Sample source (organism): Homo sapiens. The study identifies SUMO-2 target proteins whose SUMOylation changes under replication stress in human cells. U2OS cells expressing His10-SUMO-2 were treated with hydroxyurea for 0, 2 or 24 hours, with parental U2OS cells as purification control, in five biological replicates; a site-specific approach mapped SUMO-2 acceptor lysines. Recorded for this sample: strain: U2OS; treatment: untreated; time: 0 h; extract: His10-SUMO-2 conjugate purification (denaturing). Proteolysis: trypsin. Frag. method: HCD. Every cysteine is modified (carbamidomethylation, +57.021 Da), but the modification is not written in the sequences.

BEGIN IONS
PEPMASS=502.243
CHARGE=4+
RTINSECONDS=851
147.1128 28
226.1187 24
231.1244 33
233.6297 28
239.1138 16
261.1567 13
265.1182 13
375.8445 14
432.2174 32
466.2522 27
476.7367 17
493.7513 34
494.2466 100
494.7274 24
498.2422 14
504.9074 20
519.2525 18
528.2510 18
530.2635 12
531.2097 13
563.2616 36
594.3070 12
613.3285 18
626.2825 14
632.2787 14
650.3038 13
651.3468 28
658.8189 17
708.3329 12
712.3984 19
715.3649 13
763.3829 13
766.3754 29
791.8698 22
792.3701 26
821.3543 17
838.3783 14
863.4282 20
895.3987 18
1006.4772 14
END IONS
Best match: AREHPDDGKHPDGGLYNK [0.99]
Modified residues: none
Chemical formula: C85H128N28O29
Fragment assignments:
| m/z | ion |
|---|---|
| 147.11 | y1 |
| 261.16 | y2 |
| 651.35 | y6 |
| 766.38 | y7 |
| 863.43 | y8 |
| 432.22 | y8^2 |
| 708.33 | y13^2 |
| 504.91 | y14^3 |
| 494.25 | b4 |
| 821.35 | b7 |
| 1006.48 | b9 |
| 791.87 | b15^2 |
| 528.25 | b15^3 |
| 239.11 | b4-NH3^2 |
| 563.26 | b10-H2O^2 |
| 466.25 | a4 |
| 792.37 | b15^2+i |